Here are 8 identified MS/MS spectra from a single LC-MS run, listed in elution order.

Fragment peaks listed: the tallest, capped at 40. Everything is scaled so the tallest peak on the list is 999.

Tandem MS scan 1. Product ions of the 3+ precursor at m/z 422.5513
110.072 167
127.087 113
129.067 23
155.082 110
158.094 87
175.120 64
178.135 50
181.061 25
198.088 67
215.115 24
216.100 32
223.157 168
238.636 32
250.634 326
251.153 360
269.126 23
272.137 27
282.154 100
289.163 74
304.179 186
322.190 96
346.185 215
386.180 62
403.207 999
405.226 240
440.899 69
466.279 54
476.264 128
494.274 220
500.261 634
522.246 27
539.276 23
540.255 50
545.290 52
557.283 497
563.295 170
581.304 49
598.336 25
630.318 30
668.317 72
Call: HLATASQGPGGGGR (99%)
Monoisotopic mass: 1264.6272 Da
Bonds covered: 10 of 13
From protein: TBC1 domain family member 25 (TBC1D25, Q3MII6)
Residues the ladder does not order: H1-L2, T4-A5
Fragment matches: 110.072 (Imm-H), 127.087 (internal GP-CO), 155.082 (internal GP), 158.094 (y1-NH3), 175.120 (y1), 198.088 (internal SQ-H2O), 215.115 (y2-NH3), 216.100 (internal SQ), 223.157 (a2), 238.636 (b5-H2O²⁺), 250.634 (y6²⁺), 251.153 (b2), 269.126 (internal GPGG), 272.137 (y3-NH3), 282.154 (b6-H2O²⁺), 289.163 (y3), 304.179 (b3-H2O), 322.190 (b3), 346.185 (y4), 386.180 (y5-NH3), 403.207 (y5), 405.226 (b4-H2O), 466.279 (a5), 476.264 (b5-H2O), 494.274 (b5), 500.261 (y6), 540.255 (y7-NH3), 557.283 (y7), 563.295 (b6-H2O), 581.304 (b6), 668.317 (y8-NH3)

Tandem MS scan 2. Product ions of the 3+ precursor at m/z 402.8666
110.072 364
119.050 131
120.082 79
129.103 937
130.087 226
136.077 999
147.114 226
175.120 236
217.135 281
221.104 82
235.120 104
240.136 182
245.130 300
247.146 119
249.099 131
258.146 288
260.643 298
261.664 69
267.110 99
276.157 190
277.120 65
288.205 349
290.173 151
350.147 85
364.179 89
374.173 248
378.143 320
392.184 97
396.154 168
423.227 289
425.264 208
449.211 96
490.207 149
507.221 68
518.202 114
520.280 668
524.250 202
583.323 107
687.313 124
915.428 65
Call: YKEEHPFEK (99%)
Monoisotopic mass: 1205.5717 Da
Bonds covered: 5 of 8
From protein: Gamma-aminobutyric acid receptor-associated protein (GABARAP, O95166)
Residues the ladder does not order: Y1-K2, E3-H5
Fragment matches: 110.072 (Imm-H), 120.082 (Imm-F), 129.103 (y1-H2O), 130.087 (y1-NH3), 136.077 (Imm-Y), 147.114 (y1), 217.135 (internal PF-CO), 235.120 (internal HP), 245.130 (internal PF), 249.099 (internal EH-H2O), 258.146 (y2-H2O), 260.643 (y4²⁺), 267.110 (internal EH), 276.157 (y2), 277.120 (internal FE), 374.173 (internal PFE), 378.143 (internal EEH-H2O), 396.154 (internal EEH), 423.227 (y3), 449.211 (y7-H2O²⁺), 520.280 (y4), 524.250 (internal KEEH), 687.313 (b5), 915.428 (y7)

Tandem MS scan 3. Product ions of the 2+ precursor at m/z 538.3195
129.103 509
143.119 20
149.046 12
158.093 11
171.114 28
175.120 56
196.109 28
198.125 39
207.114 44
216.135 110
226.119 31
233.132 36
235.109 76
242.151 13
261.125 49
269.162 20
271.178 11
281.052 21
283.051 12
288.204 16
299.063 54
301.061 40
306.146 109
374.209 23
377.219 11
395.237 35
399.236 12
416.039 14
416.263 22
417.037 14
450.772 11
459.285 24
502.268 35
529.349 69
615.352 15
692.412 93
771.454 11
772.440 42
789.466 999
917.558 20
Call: ASKPYLQLR (99%)
Monoisotopic mass: 1074.6186 Da
Bonds covered: 7 of 8
From protein: TBC1 domain family member 25 (TBC1D25, Q3MII6)
Residues the ladder does not order: A1-S2
Fragment matches: 158.093 (y1-NH3), 175.120 (y1), 198.125 (internal SK-H2O), 216.135 (internal SK), 233.132 (internal PY-CO), 242.151 (internal LQ), 261.125 (internal PY), 269.162 (b3-H2O), 271.178 (y2-NH3), 288.204 (y2), 374.209 (internal PYL), 395.237 (y6²⁺), 399.236 (y3-NH3), 416.263 (y3), 450.772 (y7-NH3²⁺), 459.285 (y7²⁺), 502.268 (internal PYLQ), 529.349 (y4), 615.352 (internal PYLQL), 692.412 (y5), 772.440 (y6-NH3), 789.466 (y6), 917.558 (y7)

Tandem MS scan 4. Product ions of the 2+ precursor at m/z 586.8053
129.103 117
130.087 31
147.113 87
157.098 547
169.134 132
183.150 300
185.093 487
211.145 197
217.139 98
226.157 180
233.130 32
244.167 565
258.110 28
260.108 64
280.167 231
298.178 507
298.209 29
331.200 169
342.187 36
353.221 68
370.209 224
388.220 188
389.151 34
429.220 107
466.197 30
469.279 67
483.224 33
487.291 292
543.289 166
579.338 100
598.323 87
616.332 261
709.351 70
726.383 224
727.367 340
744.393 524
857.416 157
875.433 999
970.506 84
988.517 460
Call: SPLMQEVGSPK (99%)
Monoisotopic mass: 1171.5907 Da
Bonds covered: 10 of 10
From protein: TBC1 domain family member 25 (TBC1D25, Q3MII6)
Residues the ladder does not order: none
Fragment matches: 129.103 (y1-H2O), 130.087 (y1-NH3), 147.113 (y1), 157.098 (a2), 183.150 (internal PL-CO), 185.093 (b2), 211.145 (internal PL), 226.157 (y2-H2O), 244.167 (y2), 258.110 (internal QE), 260.108 (internal MQ), 280.167 (b3-H2O), 298.178 (b3), 331.200 (y3), 342.187 (internal PLM), 370.209 (y4-H2O), 388.220 (y4), 389.151 (internal MQE), 429.220 (b4), 469.279 (y5-H2O), 487.291 (y5), 543.289 (y10²⁺), 598.323 (y6-H2O), 616.332 (y6), 726.383 (y7-H2O), 727.367 (y7-NH3), 744.393 (y7), 857.416 (y8-H2O), 875.433 (y8), 970.506 (y9-H2O), 988.517 (y9)

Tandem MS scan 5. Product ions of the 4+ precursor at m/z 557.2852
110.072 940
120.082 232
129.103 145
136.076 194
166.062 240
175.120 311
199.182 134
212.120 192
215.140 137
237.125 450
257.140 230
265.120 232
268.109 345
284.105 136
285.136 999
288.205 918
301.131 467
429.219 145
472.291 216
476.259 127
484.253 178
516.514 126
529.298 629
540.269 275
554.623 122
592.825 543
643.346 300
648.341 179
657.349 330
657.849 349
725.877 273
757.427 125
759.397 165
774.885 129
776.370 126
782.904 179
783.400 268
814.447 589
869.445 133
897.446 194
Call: FHTYLNHEGQLSRPEELR (90%)
Monoisotopic mass: 2225.0978 Da
Bonds covered: 8 of 17
From protein: TBC1 domain family member 25 (TBC1D25, Q3MII6)
Residues the ladder does not order: F1-H2, T3-L5, G9-R13, P14-E16
Fragment matches: 110.072 (Imm-H), 120.082 (Imm-F), 136.076 (Imm-Y), 175.120 (y1), 237.125 (internal TY-CO), 257.140 (a2), 265.120 (internal TY), 285.136 (b2), 288.205 (y2), 484.253 (y12³⁺), 592.825 (y10²⁺), 643.346 (y5), 648.341 (y11-H2O²⁺), 657.349 (y11²⁺), 657.849 (y11²⁺ isotope), 725.877 (y12²⁺), 776.370 (b6), 782.904 (y13²⁺), 783.400 (y13²⁺ isotope), 869.445 (y7-NH3)

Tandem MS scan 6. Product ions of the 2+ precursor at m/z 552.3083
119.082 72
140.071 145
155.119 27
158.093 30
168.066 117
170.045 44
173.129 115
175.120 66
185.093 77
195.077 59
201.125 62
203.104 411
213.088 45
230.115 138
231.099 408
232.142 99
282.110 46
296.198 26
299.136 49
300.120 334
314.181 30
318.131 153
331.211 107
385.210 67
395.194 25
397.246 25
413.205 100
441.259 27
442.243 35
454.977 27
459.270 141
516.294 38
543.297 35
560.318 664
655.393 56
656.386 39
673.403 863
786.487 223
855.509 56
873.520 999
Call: TQ(+0.98)SILTQVGR (99%)
Monoisotopic mass: 1102.5982 Da
Bonds covered: 8 of 9
From protein: TBC1 domain family member 25 (TBC1D25, Q3MII6)
Residues the ladder does not order: T1-Q2
Fragment matches: 158.093 (y1-NH3), 173.129 (internal SI-CO), 175.120 (y1), 201.125 (internal SI), 203.104 (a2), 213.088 (b2-H2O), 230.115 (internal TQ), 231.099 (b2), 232.142 (y2), 300.120 (b3-H2O), 314.181 (y3-NH3), 318.131 (b3), 331.211 (y3), 413.205 (b4-H2O), 441.259 (y4-H2O), 442.243 (y4-NH3), 459.270 (y4), 560.318 (y5), 655.393 (y6-H2O), 673.403 (y6), 786.487 (y7), 855.509 (y8-H2O), 873.520 (y8)

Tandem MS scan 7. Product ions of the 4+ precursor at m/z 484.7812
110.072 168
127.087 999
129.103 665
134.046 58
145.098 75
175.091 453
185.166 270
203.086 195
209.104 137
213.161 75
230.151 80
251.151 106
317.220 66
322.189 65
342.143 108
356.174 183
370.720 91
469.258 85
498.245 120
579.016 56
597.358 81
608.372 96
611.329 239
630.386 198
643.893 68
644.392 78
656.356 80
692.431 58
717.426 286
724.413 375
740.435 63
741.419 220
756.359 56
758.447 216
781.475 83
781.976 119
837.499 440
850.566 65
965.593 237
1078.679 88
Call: AMATKFAHLKLLLRHAD (99%)
Monoisotopic mass: 1935.0877 Da
Bonds covered: 13 of 16
From protein: TBC1 domain family member 25 (TBC1D25, Q3MII6)
Residues the ladder does not order: A1-M2, A3-T4, H15-A16
Fragment matches: 110.072 (Imm-H), 134.046 (y1), 175.091 (a2), 203.086 (b2), 209.104 (internal AH), 230.151 (internal TK), 251.151 (internal HL), 322.189 (internal AHL), 342.143 (y3), 356.174 (internal FAH), 469.258 (internal FAHL), 498.245 (y4), 608.372 (y10²⁺), 611.329 (y5), 643.893 (y11²⁺), 644.392 (y11²⁺ isotope), 717.426 (y12²⁺), 724.413 (y6), 781.475 (y13²⁺), 781.976 (y13²⁺ isotope), 837.499 (y7), 965.593 (y8), 1078.679 (y9)

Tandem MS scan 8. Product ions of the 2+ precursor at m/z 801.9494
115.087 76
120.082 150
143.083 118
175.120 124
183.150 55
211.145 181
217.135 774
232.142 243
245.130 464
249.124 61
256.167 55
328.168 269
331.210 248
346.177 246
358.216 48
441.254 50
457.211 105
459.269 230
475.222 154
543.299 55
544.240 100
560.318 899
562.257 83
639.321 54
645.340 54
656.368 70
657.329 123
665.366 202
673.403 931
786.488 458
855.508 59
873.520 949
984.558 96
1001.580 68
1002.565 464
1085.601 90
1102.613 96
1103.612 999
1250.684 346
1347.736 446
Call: AALPFTQ(+0.98)SILTQVGR (99%)
Monoisotopic mass: 1601.8777 Da
Bonds covered: 13 of 14
From protein: TBC1 domain family member 25 (TBC1D25, Q3MII6)
Residues the ladder does not order: none
Fragment matches: 115.087 (a2), 120.082 (Imm-F), 143.083 (b2), 175.120 (y1), 183.150 (internal LP-CO), 211.145 (internal LP), 217.135 (internal PF-CO), 232.142 (y2), 245.130 (internal PF), 249.124 (internal FT), 256.167 (b3), 328.168 (internal PFT-H2O), 331.210 (y3), 346.177 (internal PFT), 358.216 (internal LPF), 459.269 (y4), 475.222 (internal PFTQ(+0.98)), 560.318 (y5), 562.257 (internal PFTQ(+0.98)S), 665.366 (y12-H2O²⁺), 673.403 (y6), 786.488 (y7), 855.508 (y8-H2O), 873.520 (y8), 984.558 (y9-H2O), 1002.565 (y9), 1085.601 (y10-H2O), 1103.612 (y10), 1250.684 (y11), 1347.736 (y12)

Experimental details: The sample is from Homo sapiens. MS/MS fragmentation: HCD.